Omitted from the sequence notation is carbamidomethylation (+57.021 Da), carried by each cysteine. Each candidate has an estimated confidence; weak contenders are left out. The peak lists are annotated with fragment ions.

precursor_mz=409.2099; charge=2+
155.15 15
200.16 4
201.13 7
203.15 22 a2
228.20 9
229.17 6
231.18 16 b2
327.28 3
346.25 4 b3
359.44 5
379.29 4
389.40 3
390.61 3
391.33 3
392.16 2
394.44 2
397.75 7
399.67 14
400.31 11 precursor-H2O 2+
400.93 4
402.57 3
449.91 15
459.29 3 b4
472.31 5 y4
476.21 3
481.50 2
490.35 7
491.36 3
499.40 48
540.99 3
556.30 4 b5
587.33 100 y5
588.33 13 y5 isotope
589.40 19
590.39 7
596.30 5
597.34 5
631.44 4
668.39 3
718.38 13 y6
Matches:
#1 VMDLPDK (99%)
PTMs: none
Chemical formula: C35H60N8O12S
Error: +0.1 ppm
Matched intensity: 47%
Cleavages seen: 5 of 6
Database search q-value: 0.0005
Precursor neutral mass: 816.405 Da
Order not fixed by the main ion series: D6-K7

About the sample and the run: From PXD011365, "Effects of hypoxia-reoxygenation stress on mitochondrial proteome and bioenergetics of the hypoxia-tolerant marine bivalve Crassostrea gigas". Material from Magallana gigas was analysed. Sample details: material: gill mitochondria; extract: phosphoprotein-enriched mitochondrial proteins. Protease for the digest: trypsin. Fragment ions were generated by CID. Fragment masses are of low resolution, good to about 0.5 m/z.